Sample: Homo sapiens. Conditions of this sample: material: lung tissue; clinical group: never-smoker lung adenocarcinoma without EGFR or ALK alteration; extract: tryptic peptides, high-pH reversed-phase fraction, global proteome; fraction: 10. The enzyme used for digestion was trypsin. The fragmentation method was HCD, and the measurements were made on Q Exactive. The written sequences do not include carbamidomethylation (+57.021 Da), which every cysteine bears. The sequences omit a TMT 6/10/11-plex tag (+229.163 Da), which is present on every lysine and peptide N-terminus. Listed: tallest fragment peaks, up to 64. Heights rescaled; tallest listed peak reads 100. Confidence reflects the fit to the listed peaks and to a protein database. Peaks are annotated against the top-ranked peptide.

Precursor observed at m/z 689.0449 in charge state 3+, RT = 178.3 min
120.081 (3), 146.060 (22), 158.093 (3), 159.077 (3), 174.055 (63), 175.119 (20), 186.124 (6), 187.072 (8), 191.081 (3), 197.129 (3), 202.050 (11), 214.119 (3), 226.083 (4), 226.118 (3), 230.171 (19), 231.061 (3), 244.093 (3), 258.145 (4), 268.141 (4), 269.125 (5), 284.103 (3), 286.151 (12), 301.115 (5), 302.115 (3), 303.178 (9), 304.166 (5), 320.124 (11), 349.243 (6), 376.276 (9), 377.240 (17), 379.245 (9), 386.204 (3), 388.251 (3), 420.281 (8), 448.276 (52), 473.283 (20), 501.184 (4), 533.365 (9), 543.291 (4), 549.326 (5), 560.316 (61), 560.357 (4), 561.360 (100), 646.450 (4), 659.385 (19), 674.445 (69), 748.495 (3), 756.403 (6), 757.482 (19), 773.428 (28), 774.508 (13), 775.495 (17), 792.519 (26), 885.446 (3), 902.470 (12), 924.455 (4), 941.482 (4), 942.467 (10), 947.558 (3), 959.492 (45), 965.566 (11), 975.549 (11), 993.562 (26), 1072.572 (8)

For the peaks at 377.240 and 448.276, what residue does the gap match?
The distance between the peaks is 71.036, which fits the residue mass of alanine (A), 71.037.

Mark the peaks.
y1 +R = 175.119 | y2 +Q = 303.178 | y4 +GL = 473.283 | y5 +S = 560.316 | y6 +V = 659.385 | y7 +N = 773.428 | y8 +E = 902.470 | y9 +G = 959.492 | y10 +I = 1072.572 | b1 +F = 377.240 | b2 +A = 448.276 | b3 +L = 561.360 | b4 +I = 674.445 | b5 +T = 775.495 | b6 +W(+31.99) = 993.562 | y1-NH3 = 158.093 | y2-NH3 = 286.151 | y5-NH3 = 543.291 | y7-NH3 = 756.403 | y8-NH3 = 885.446 | y9-H2O = 941.482 | y9-NH3 = 942.467 | b5-H2O = 757.482 | b6-H2O = 975.549 | a1 = 349.243 | a2 = 420.281 | a3 = 533.365 | a4 = 646.450 | a6 = 965.566 | int GE-CO = 159.077 | int NV-CO = 186.124 | int GE = 187.072 | int NV = 214.119 | int EN-H2O = 226.083 | int EN = 244.093 | int SGL = 258.145 | int GEN = 301.115 | int TW(+31.99)-H2O = 302.115 | int TW(+31.99) = 320.124 | int SGLQ = 386.204 | imm F = 120.081 | tag ion = 230.171

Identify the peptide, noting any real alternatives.
FALITW(+31.99)IGENVSGLQR
Est. probability: 90%

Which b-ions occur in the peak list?
b1, b2, b3, b4, b5 and b6.

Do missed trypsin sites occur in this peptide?
Missed cleavages: none.

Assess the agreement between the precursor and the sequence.
With a calculated m/z of 689.0475, the error comes to -3.8 ppm.

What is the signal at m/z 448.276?
m/z 448.276 is assigned as b2, that is, the first 2 residues (FA), charge 1+.